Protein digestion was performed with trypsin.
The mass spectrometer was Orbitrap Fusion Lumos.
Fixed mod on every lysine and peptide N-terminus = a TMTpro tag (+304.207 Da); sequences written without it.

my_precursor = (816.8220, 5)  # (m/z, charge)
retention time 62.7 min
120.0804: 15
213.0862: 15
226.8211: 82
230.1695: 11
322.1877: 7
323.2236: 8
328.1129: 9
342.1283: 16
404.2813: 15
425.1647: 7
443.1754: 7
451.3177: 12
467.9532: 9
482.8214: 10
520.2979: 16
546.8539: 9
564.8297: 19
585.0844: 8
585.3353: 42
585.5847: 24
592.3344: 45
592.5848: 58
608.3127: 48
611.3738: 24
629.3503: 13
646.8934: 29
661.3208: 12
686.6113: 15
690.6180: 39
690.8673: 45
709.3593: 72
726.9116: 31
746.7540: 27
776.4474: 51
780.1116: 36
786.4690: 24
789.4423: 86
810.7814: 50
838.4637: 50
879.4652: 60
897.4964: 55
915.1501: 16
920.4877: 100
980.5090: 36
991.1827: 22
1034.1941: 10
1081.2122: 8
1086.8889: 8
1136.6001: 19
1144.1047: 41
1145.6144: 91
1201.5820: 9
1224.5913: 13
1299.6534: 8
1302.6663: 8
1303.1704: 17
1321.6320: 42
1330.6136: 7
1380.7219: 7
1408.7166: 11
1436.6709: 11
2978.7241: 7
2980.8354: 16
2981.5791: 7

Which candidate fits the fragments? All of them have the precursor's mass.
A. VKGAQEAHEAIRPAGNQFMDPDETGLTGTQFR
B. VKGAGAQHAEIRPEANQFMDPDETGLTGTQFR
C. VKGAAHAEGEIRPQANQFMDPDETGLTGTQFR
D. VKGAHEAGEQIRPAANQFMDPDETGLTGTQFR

The answer is A. Ion matches (b and y): 23 for A, 20 for B, 20 for C and 19 for D.

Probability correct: 99%
Matched peaks: 120.08 -> F immonium | 213.09 -> int. DP | 322.19 -> y2+ | 328.11 -> int. DPD | 342.13 -> int. PDE | 404.28 -> b1+ | 443.18 -> int. PDET | 482.82 -> b4++ | 520.30 -> b9+++ | 546.85 -> b5++ | 608.31 -> y5+ | 611.37 -> b6++ | 646.89 -> b7++ | 661.32 -> y12++ | 709.36 -> y6+ | 746.75 -> b16+++ | 789.44 -> b17+++ | 838.46 -> b18+++ | 879.47 -> y8+ | 920.49 -> b20+++ | 980.51 -> y9+ | 991.18 -> b22+++ | 1034.19 -> b23+++ | 1086.89 -> b25+++ | 1224.59 -> y11+ | 1302.67 -> b31+++ | 1321.63 -> y12+ | 1436.67 -> y13+